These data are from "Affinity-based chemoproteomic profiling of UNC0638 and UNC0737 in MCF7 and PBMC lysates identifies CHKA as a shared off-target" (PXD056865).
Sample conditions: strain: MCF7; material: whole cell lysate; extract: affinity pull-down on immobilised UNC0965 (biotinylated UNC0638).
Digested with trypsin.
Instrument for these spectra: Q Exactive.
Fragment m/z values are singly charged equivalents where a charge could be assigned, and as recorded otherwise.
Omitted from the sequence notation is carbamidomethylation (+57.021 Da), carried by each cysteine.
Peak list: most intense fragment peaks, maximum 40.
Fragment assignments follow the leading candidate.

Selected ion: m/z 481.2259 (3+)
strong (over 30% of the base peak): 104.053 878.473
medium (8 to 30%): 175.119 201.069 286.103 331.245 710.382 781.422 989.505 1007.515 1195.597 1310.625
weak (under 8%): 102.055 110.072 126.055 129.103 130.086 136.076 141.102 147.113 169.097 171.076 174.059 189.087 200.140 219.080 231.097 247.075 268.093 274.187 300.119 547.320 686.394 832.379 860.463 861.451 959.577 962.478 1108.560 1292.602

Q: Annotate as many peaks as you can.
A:
ion	m/z
y(1) +R	175.119
y(2) +K(+28.03)	331.245
y(4) +SE	547.320
y(5) +Y	710.382
y(6) +A	781.422
y(7) +P	878.473
y(8) +E	1007.515
y(9) +T	1108.560
y(10) +S	1195.597
y(11) +D	1310.625
b(2) +MD	247.075
y(7)-H2O	860.463
y(7)-NH3	861.451
y(8)-H2O	989.505
y(11)-H2O	1292.602
a(2)	219.080
int. PA-CO	141.102
int. PA	169.097
int. ST-H2O	171.076
int. ST	189.087
int. TE	231.097
immonium E	102.055
immonium M	104.053
immonium Y	136.076

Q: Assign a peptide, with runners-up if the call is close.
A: MDSTEPAYSEK(+28.03)R [90%]

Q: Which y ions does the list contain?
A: y1, y2, y4, y5, y6, y7, y8, y9, y10 and y11.

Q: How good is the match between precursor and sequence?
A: m/z (calc) = 481.2258; error = +0.3 ppm.

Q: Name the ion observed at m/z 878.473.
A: That's y(7) at m/z 878.473, in other words the last 7 residues (PAYSEKR), charge 1+.